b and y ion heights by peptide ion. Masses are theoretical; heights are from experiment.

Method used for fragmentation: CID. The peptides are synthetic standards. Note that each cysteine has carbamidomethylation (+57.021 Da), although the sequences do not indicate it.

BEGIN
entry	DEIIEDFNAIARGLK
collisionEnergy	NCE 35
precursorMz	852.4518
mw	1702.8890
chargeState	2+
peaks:
peak_mz=245.0768 | intensity=10 | label=b2
peak_mz=260.1969 | intensity=1 | label=y2
peak_mz=317.2183 | intensity=6 | label=y3
peak_mz=358.1609 | intensity=39 | label=b3
peak_mz=364.7425 | intensity=1 | label=y7^2+
peak_mz=421.7640 | intensity=1 | label=y8^2+
peak_mz=471.2449 | intensity=16 | label=b4
peak_mz=473.3195 | intensity=13 | label=y4
peak_mz=495.2982 | intensity=9 | label=y9^2+
peak_mz=544.3566 | intensity=34 | label=y5
peak_mz=552.8116 | intensity=8 | label=y10^2+
peak_mz=600.2875 | intensity=10 | label=b5
peak_mz=617.3329 | intensity=15 | label=y11^2+
peak_mz=657.4406 | intensity=26 | label=y6
peak_mz=673.8750 | intensity=38 | label=y12^2+
peak_mz=694.3463 | intensity=3 | label=b12^2+
peak_mz=715.3145 | intensity=9 | label=b6
peak_mz=722.8570 | intensity=3 | label=b13^2+
peak_mz=728.4777 | intensity=28 | label=y7
peak_mz=730.4170 | intensity=43 | label=y13^2+
peak_mz=779.3990 | intensity=2 | label=b14^2+
peak_mz=794.9383 | intensity=90 | label=y14^2+
peak_mz=842.5207 | intensity=21 | label=y8
peak_mz=862.3829 | intensity=5 | label=b7
peak_mz=976.4258 | intensity=8 | label=b8
peak_mz=989.5891 | intensity=100 | label=y9
peak_mz=1047.4629 | intensity=17 | label=b9
peak_mz=1104.6160 | intensity=74 | label=y10
peak_mz=1160.5470 | intensity=4 | label=b10
peak_mz=1231.5841 | intensity=2 | label=b11
peak_mz=1233.6586 | intensity=81 | label=y11
peak_mz=1346.7427 | intensity=33 | label=y12
peak_mz=1387.6852 | intensity=13 | label=b12
peak_mz=1444.7067 | intensity=9 | label=b13
peak_mz=1459.8268 | intensity=3 | label=y13
peak_mz=1557.7908 | intensity=24 | label=b14
peak_mz=1588.8694 | intensity=1 | label=y14
END

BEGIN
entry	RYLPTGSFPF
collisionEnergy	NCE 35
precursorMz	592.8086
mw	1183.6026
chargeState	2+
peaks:
peak_mz=263.1390 | intensity=72 | label=y2
peak_mz=316.1818 | intensity=1 | label=b5^2+
peak_mz=320.1717 | intensity=1 | label=b2
peak_mz=410.2074 | intensity=13 | label=y3
peak_mz=433.2558 | intensity=19 | label=b3
peak_mz=461.7427 | intensity=1 | label=b8^2+
peak_mz=497.2395 | intensity=1 | label=y4
peak_mz=510.2691 | intensity=17 | label=b9^2+
peak_mz=530.3085 | intensity=1 | label=b4
peak_mz=554.2609 | intensity=2 | label=y5
peak_mz=631.3562 | intensity=3 | label=b5
peak_mz=655.3086 | intensity=1 | label=y6
peak_mz=688.3777 | intensity=1 | label=b6
peak_mz=752.3614 | intensity=15 | label=y7
peak_mz=775.4097 | intensity=14 | label=b7
peak_mz=865.4454 | intensity=1 | label=y8
peak_mz=922.4781 | intensity=100 | label=b8
peak_mz=1019.5309 | intensity=1 | label=b9
END

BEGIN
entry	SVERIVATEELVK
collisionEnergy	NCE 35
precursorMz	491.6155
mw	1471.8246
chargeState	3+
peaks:
peak_mz=147.1128 | intensity=2 | label=y1
peak_mz=187.1077 | intensity=11 | label=b2
peak_mz=236.6293 | intensity=1 | label=b4^2+
peak_mz=246.1812 | intensity=2 | label=y2
peak_mz=293.1714 | intensity=4 | label=b5^2+
peak_mz=316.1503 | intensity=1 | label=b3
peak_mz=342.7056 | intensity=28 | label=b6^2+
peak_mz=359.2653 | intensity=8 | label=y3
peak_mz=359.7027 | intensity=8 | label=y6^2+
peak_mz=378.2242 | intensity=9 | label=b7^2+
peak_mz=395.2213 | intensity=10 | label=y7^2+
peak_mz=428.7480 | intensity=5 | label=b8^2+
peak_mz=444.7555 | intensity=4 | label=y8^2+
peak_mz=472.2514 | intensity=16 | label=b4
peak_mz=501.2975 | intensity=1 | label=y9^2+
peak_mz=557.7906 | intensity=3 | label=b10^2+
peak_mz=579.3481 | intensity=2 | label=y10^2+
peak_mz=585.3355 | intensity=18 | label=b5
peak_mz=614.3326 | intensity=8 | label=b11^2+
peak_mz=617.3505 | intensity=6 | label=y5
peak_mz=643.8694 | intensity=100 | label=y11^2+
peak_mz=663.8668 | intensity=11 | label=b12^2+
peak_mz=684.4039 | intensity=10 | label=b6
peak_mz=693.4036 | intensity=2 | label=y12^2+
peak_mz=718.3981 | intensity=18 | label=y6
peak_mz=755.4410 | intensity=5 | label=b7
peak_mz=789.4352 | intensity=32 | label=y7
peak_mz=856.4887 | intensity=1 | label=b8
peak_mz=888.5037 | intensity=1 | label=y8
peak_mz=985.5313 | intensity=1 | label=b9
peak_mz=1001.5878 | intensity=1 | label=y9
peak_mz=1227.6580 | intensity=1 | label=b11
END

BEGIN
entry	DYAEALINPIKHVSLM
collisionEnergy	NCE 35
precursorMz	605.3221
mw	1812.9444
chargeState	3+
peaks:
peak_mz=263.1424 | intensity=4 | label=y2
peak_mz=279.0975 | intensity=16 | label=b2
peak_mz=350.1347 | intensity=7 | label=b3
peak_mz=350.1744 | intensity=7 | label=y3
peak_mz=357.7020 | intensity=1 | label=y6^2+
peak_mz=414.2440 | intensity=1 | label=y7^2+
peak_mz=449.2428 | intensity=1 | label=y4
peak_mz=462.7704 | intensity=3 | label=y8^2+
peak_mz=479.1772 | intensity=7 | label=b4
peak_mz=519.7919 | intensity=9 | label=y9^2+
peak_mz=550.2144 | intensity=6 | label=b5
peak_mz=576.3339 | intensity=15 | label=y10^2+
peak_mz=586.3018 | intensity=2 | label=y5
peak_mz=632.8759 | intensity=13 | label=y11^2+
peak_mz=663.2985 | intensity=6 | label=b6
peak_mz=668.3945 | intensity=27 | label=y12^2+
peak_mz=683.3617 | intensity=1 | label=b12^2+
peak_mz=714.3967 | intensity=2 | label=y6
peak_mz=732.8959 | intensity=37 | label=b13^2+
peak_mz=732.9158 | intensity=37 | label=y13^2+
peak_mz=768.4343 | intensity=100 | label=y14^2+
peak_mz=776.3825 | intensity=4 | label=b7
peak_mz=776.4119 | intensity=4 | label=b14^2+
peak_mz=827.4808 | intensity=1 | label=y7
peak_mz=849.9660 | intensity=1 | label=y15^2+
peak_mz=890.4254 | intensity=1 | label=b8
peak_mz=924.5335 | intensity=1 | label=y8
peak_mz=987.4782 | intensity=1 | label=b9
peak_mz=1038.5764 | intensity=1 | label=y9
peak_mz=1100.5623 | intensity=1 | label=b10
peak_mz=1151.6605 | intensity=1 | label=y10
peak_mz=1228.6572 | intensity=1 | label=b11
END

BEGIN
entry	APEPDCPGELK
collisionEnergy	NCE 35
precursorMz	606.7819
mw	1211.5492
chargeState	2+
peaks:
peak_mz=260.1969 | intensity=12 | label=y2
peak_mz=298.1397 | intensity=18 | label=b3
peak_mz=352.1758 | intensity=1 | label=y6^2+
peak_mz=389.2395 | intensity=1 | label=y3
peak_mz=395.1925 | intensity=1 | label=b4
peak_mz=409.6893 | intensity=1 | label=y7^2+
peak_mz=446.2609 | intensity=2 | label=y4
peak_mz=458.2157 | intensity=13 | label=y8^2+
peak_mz=510.2195 | intensity=10 | label=b5
peak_mz=522.7369 | intensity=2 | label=y9^2+
peak_mz=543.3137 | intensity=21 | label=y5
peak_mz=571.2634 | intensity=40 | label=y10^2+
peak_mz=670.2501 | intensity=4 | label=b6
peak_mz=703.3444 | intensity=16 | label=y6
peak_mz=767.3029 | intensity=4 | label=b7
peak_mz=818.3713 | intensity=3 | label=y7
peak_mz=824.3243 | intensity=1 | label=b8
peak_mz=915.4241 | intensity=100 | label=y8
peak_mz=953.3669 | intensity=18 | label=b9
peak_mz=1044.4667 | intensity=15 | label=y9
peak_mz=1066.4509 | intensity=5 | label=b10
peak_mz=1141.5194 | intensity=1 | label=y10
END

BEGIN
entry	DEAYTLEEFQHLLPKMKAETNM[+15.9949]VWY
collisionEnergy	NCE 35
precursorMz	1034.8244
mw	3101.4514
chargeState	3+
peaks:
peak_mz=316.1139 | intensity=5 | label=b3
peak_mz=368.1605 | intensity=7 | label=y2
peak_mz=467.2289 | intensity=1 | label=y3
peak_mz=479.1772 | intensity=4 | label=b4
peak_mz=579.2684 | intensity=1 | label=y9^2+
peak_mz=580.2249 | intensity=4 | label=b5
peak_mz=614.2643 | intensity=1 | label=y4
peak_mz=644.7887 | intensity=1 | label=y10^2+
peak_mz=682.2937 | intensity=24 | label=b11^2+
peak_mz=693.3090 | intensity=4 | label=b6
peak_mz=708.8361 | intensity=1 | label=y11^2+
peak_mz=728.3073 | intensity=1 | label=y5
peak_mz=738.8357 | intensity=4 | label=b12^2+
peak_mz=757.3625 | intensity=8 | label=y12^2+
peak_mz=795.3777 | intensity=11 | label=b13^2+
peak_mz=813.9045 | intensity=9 | label=y13^2+
peak_mz=822.3516 | intensity=4 | label=b7
peak_mz=829.3549 | intensity=2 | label=y6
peak_mz=843.9041 | intensity=1 | label=b14^2+
peak_mz=870.4466 | intensity=4 | label=y14^2+
peak_mz=907.9516 | intensity=2 | label=b15^2+
peak_mz=938.9761 | intensity=7 | label=y15^2+
peak_mz=951.3942 | intensity=5 | label=b8
peak_mz=958.3975 | intensity=2 | label=y7
peak_mz=973.4719 | intensity=5 | label=b16^2+
peak_mz=1003.0053 | intensity=3 | label=y16^2+
peak_mz=1037.5193 | intensity=1 | label=b17^2+
peak_mz=1073.0378 | intensity=4 | label=b18^2+
peak_mz=1076.5396 | intensity=9 | label=y17^2+
peak_mz=1098.4626 | intensity=3 | label=b9
peak_mz=1137.5592 | intensity=12 | label=b19^2+
peak_mz=1141.0608 | intensity=15 | label=y18^2+
peak_mz=1157.5295 | intensity=3 | label=y9
peak_mz=1188.0830 | intensity=6 | label=b20^2+
peak_mz=1205.5822 | intensity=28 | label=y19^2+
peak_mz=1226.5211 | intensity=2 | label=b10
peak_mz=1245.1045 | intensity=4 | label=b21^2+
peak_mz=1262.1241 | intensity=26 | label=y20^2+
peak_mz=1288.5701 | intensity=3 | label=y10
peak_mz=1318.6222 | intensity=14 | label=b22^2+
peak_mz=1363.5801 | intensity=6 | label=b11
peak_mz=1368.1564 | intensity=100 | label=b23^2+
peak_mz=1394.1797 | intensity=16 | label=y22^2+
peak_mz=1416.6650 | intensity=1 | label=y11
peak_mz=1429.6982 | intensity=7 | label=y23^2+
peak_mz=1461.1960 | intensity=2 | label=b24^2+
peak_mz=1476.6642 | intensity=12 | label=b12
peak_mz=1513.7178 | intensity=10 | label=y12
peak_mz=1589.7482 | intensity=27 | label=b13
peak_mz=1626.8019 | intensity=1 | label=y13
peak_mz=1686.8010 | intensity=1 | label=b14
peak_mz=1739.8859 | intensity=1 | label=y14
peak_mz=1814.8960 | intensity=1 | label=b15
peak_mz=1876.9448 | intensity=1 | label=y15
peak_mz=1945.9364 | intensity=1 | label=b16
END

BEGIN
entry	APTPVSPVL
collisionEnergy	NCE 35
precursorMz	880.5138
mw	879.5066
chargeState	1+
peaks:
peak_mz=270.1448 | intensity=2 | label=b3
peak_mz=328.2231 | intensity=17 | label=y3
peak_mz=367.1976 | intensity=6 | label=b4
peak_mz=415.2551 | intensity=21 | label=y4
peak_mz=466.2660 | intensity=12 | label=b5
peak_mz=514.3235 | intensity=1 | label=y5
peak_mz=553.2980 | intensity=31 | label=b6
peak_mz=611.3763 | intensity=100 | label=y6
peak_mz=650.3508 | intensity=3 | label=b7
peak_mz=712.4240 | intensity=15 | label=y7
peak_mz=749.4192 | intensity=51 | label=b8
peak_mz=809.4767 | intensity=5 | label=y8
END

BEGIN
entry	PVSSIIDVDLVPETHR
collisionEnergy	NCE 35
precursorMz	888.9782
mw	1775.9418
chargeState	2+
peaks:
peak_mz=284.1605 | intensity=2 | label=b3
peak_mz=312.1779 | intensity=2 | label=y2
peak_mz=371.1925 | intensity=3 | label=b4
peak_mz=413.2256 | intensity=6 | label=y3
peak_mz=484.2766 | intensity=6 | label=b5
peak_mz=533.2880 | intensity=1 | label=y9^2+
peak_mz=542.2681 | intensity=5 | label=y4
peak_mz=597.3607 | intensity=8 | label=b6
peak_mz=639.3209 | intensity=100 | label=y5
peak_mz=647.3435 | intensity=2 | label=y11^2+
peak_mz=703.8856 | intensity=4 | label=y12^2+
peak_mz=712.3876 | intensity=14 | label=b7
peak_mz=738.3893 | intensity=21 | label=y6
peak_mz=747.4016 | intensity=4 | label=y13^2+
peak_mz=790.9175 | intensity=11 | label=y14^2+
peak_mz=811.4560 | intensity=9 | label=b8
peak_mz=840.4518 | intensity=3 | label=y15^2+
peak_mz=851.4734 | intensity=13 | label=y7
peak_mz=926.4829 | intensity=9 | label=b9
peak_mz=966.5003 | intensity=22 | label=y8
peak_mz=1039.5670 | intensity=12 | label=b10
peak_mz=1065.5687 | intensity=15 | label=y9
peak_mz=1138.6354 | intensity=24 | label=b11
peak_mz=1180.5957 | intensity=15 | label=y10
peak_mz=1235.6882 | intensity=3 | label=b12
peak_mz=1293.6797 | intensity=18 | label=y11
peak_mz=1364.7307 | intensity=3 | label=b13
peak_mz=1406.7638 | intensity=2 | label=y12
peak_mz=1465.7784 | intensity=1 | label=b14
peak_mz=1493.7958 | intensity=1 | label=y13
peak_mz=1580.8279 | intensity=1 | label=y14
peak_mz=1602.8374 | intensity=3 | label=b15
peak_mz=1679.8962 | intensity=1 | label=y15
END

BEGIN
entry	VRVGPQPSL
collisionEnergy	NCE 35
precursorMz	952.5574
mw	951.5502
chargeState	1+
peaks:
peak_mz=316.1867 | intensity=41 | label=y3
peak_mz=355.2452 | intensity=18 | label=b3
peak_mz=412.2667 | intensity=23 | label=b4
peak_mz=444.2453 | intensity=3 | label=y4
peak_mz=509.3195 | intensity=28 | label=b5
peak_mz=541.2980 | intensity=34 | label=y5
peak_mz=598.3195 | intensity=26 | label=y6
peak_mz=637.3780 | intensity=100 | label=b6
peak_mz=697.3879 | intensity=85 | label=y7
peak_mz=734.4308 | intensity=8 | label=b7
peak_mz=821.4628 | intensity=86 | label=b8
peak_mz=853.4890 | intensity=20 | label=y8
END

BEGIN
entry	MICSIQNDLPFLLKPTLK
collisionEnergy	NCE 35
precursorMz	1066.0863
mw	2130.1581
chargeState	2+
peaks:
peak_mz=361.2445 | intensity=4 | label=y3
peak_mz=405.1625 | intensity=7 | label=b3
peak_mz=458.2973 | intensity=49 | label=y4
peak_mz=492.1945 | intensity=4 | label=b4
peak_mz=585.3865 | intensity=4 | label=y10^2+
peak_mz=586.3923 | intensity=37 | label=y5
peak_mz=605.2786 | intensity=5 | label=b5
peak_mz=699.4763 | intensity=26 | label=y6
peak_mz=733.3372 | intensity=5 | label=b6
peak_mz=763.9507 | intensity=4 | label=y13^2+
peak_mz=812.5604 | intensity=16 | label=y7
peak_mz=820.4927 | intensity=5 | label=y14^2+
peak_mz=837.4413 | intensity=1 | label=b14^2+
peak_mz=847.3801 | intensity=4 | label=b7
peak_mz=864.0087 | intensity=17 | label=y15^2+
peak_mz=936.4915 | intensity=4 | label=b16^2+
peak_mz=944.0240 | intensity=69 | label=y16^2+
peak_mz=959.6288 | intensity=7 | label=y8
peak_mz=962.4070 | intensity=31 | label=b8
peak_mz=993.0336 | intensity=4 | label=b17^2+
peak_mz=1000.5661 | intensity=8 | label=y17^2+
peak_mz=1056.6815 | intensity=100 | label=y9
peak_mz=1075.4911 | intensity=11 | label=b9
peak_mz=1169.7656 | intensity=67 | label=y10
peak_mz=1172.5438 | intensity=3 | label=b10
peak_mz=1284.7926 | intensity=28 | label=y11
peak_mz=1319.6123 | intensity=6 | label=b11
peak_mz=1398.8356 | intensity=45 | label=y12
peak_mz=1432.6963 | intensity=13 | label=b12
peak_mz=1526.8940 | intensity=44 | label=y13
peak_mz=1545.7804 | intensity=23 | label=b13
peak_mz=1639.9781 | intensity=8 | label=y14
peak_mz=1673.8754 | intensity=8 | label=b14
peak_mz=1727.0101 | intensity=9 | label=y15
peak_mz=1770.9281 | intensity=1 | label=b15
peak_mz=1871.9758 | intensity=2 | label=b16
peak_mz=1887.0408 | intensity=1 | label=y16
peak_mz=1985.0598 | intensity=2 | label=b17
END

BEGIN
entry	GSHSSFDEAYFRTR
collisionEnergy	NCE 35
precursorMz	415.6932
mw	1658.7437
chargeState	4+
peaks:
peak_mz=138.5870 | intensity=1 | label=y2^2+
peak_mz=144.7608 | intensity=1 | label=y3^3+
peak_mz=145.0608 | intensity=1 | label=b2
peak_mz=175.1190 | intensity=3 | label=y1
peak_mz=185.0795 | intensity=1 | label=b4^2+
peak_mz=193.7836 | intensity=1 | label=y4^3+
peak_mz=216.6375 | intensity=1 | label=y3^2+
peak_mz=228.5955 | intensity=2 | label=b5^2+
peak_mz=248.1380 | intensity=1 | label=y5^3+
peak_mz=271.8170 | intensity=1 | label=y6^3+
peak_mz=276.1666 | intensity=2 | label=y2
peak_mz=282.1197 | intensity=1 | label=b3
peak_mz=290.1717 | intensity=5 | label=y4^2+
peak_mz=302.1297 | intensity=16 | label=b6^2+
peak_mz=314.8312 | intensity=2 | label=y7^3+
peak_mz=359.6432 | intensity=30 | label=b7^2+
peak_mz=369.1517 | intensity=3 | label=b4
peak_mz=371.7034 | intensity=28 | label=y5^2+
peak_mz=402.1964 | intensity=14 | label=y9^3+
peak_mz=407.2219 | intensity=67 | label=y6^2+
peak_mz=424.1645 | intensity=2 | label=b8^2+
peak_mz=431.2070 | intensity=1 | label=y10^3+
peak_mz=432.2677 | intensity=4 | label=y3
peak_mz=456.1837 | intensity=4 | label=b5
peak_mz=459.6830 | intensity=3 | label=b9^2+
peak_mz=460.2177 | intensity=3 | label=y11^3+
peak_mz=471.7432 | intensity=41 | label=y7^2+
peak_mz=505.9040 | intensity=3 | label=y12^3+
peak_mz=529.2567 | intensity=100 | label=y8^2+
peak_mz=534.9147 | intensity=2 | label=y13^3+
peak_mz=579.3362 | intensity=1 | label=y4
peak_mz=602.7909 | intensity=2 | label=y9^2+
peak_mz=603.2521 | intensity=11 | label=b6
peak_mz=614.7489 | intensity=1 | label=b11^2+
peak_mz=646.3069 | intensity=1 | label=y10^2+
peak_mz=718.2791 | intensity=4 | label=b7
peak_mz=742.3995 | intensity=1 | label=y5
peak_mz=743.3233 | intensity=1 | label=b13^2+
peak_mz=758.3524 | intensity=1 | label=y12^2+
peak_mz=847.3217 | intensity=1 | label=b8
peak_mz=918.3588 | intensity=1 | label=b9
END

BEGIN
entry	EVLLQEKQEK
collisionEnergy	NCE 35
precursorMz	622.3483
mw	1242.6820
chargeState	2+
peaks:
peak_mz=229.1183 | intensity=16 | label=b2
peak_mz=276.1554 | intensity=5 | label=y2
peak_mz=331.1794 | intensity=1 | label=y5^2+
peak_mz=342.2024 | intensity=18 | label=b3
peak_mz=395.2087 | intensity=3 | label=y6^2+
peak_mz=404.2140 | intensity=11 | label=y3
peak_mz=451.7507 | intensity=29 | label=y7^2+
peak_mz=455.2864 | intensity=6 | label=b4
peak_mz=508.2928 | intensity=100 | label=y8^2+
peak_mz=532.3090 | intensity=36 | label=y4
peak_mz=549.2955 | intensity=4 | label=b9^2+
peak_mz=557.8270 | intensity=31 | label=y9^2+
peak_mz=583.3450 | intensity=6 | label=b5
peak_mz=661.3515 | intensity=41 | label=y5
peak_mz=712.3876 | intensity=11 | label=b6
peak_mz=789.4101 | intensity=66 | label=y6
peak_mz=840.4825 | intensity=5 | label=b7
peak_mz=902.4942 | intensity=55 | label=y7
peak_mz=968.5411 | intensity=8 | label=b8
peak_mz=1015.5782 | intensity=29 | label=y8
peak_mz=1097.5837 | intensity=17 | label=b9
peak_mz=1114.6466 | intensity=1 | label=y9
END

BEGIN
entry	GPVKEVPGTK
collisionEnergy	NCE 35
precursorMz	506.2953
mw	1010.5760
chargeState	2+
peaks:
peak_mz=147.1128 | intensity=3 | label=y1
peak_mz=155.0815 | intensity=11 | label=b2
peak_mz=248.1605 | intensity=7 | label=y2
peak_mz=251.1552 | intensity=1 | label=y5^2+
peak_mz=254.1499 | intensity=20 | label=b3
peak_mz=256.1474 | intensity=3 | label=b5^2+
peak_mz=305.1819 | intensity=7 | label=y3
peak_mz=315.6765 | intensity=1 | label=y6^2+
peak_mz=354.2080 | intensity=1 | label=b7^2+
peak_mz=379.7240 | intensity=10 | label=y7^2+
peak_mz=382.2449 | intensity=10 | label=b4
peak_mz=402.2347 | intensity=100 | label=y4
peak_mz=429.2582 | intensity=8 | label=y8^2+
peak_mz=433.2425 | intensity=2 | label=b9^2+
peak_mz=477.7846 | intensity=13 | label=y9^2+
peak_mz=501.3031 | intensity=11 | label=y5
peak_mz=511.2875 | intensity=3 | label=b5
peak_mz=610.3559 | intensity=66 | label=b6
peak_mz=630.3457 | intensity=61 | label=y6
peak_mz=707.4086 | intensity=6 | label=b7
peak_mz=758.4407 | intensity=62 | label=y7
peak_mz=764.4301 | intensity=9 | label=b8
peak_mz=857.5091 | intensity=15 | label=y8
peak_mz=865.4778 | intensity=26 | label=b9
END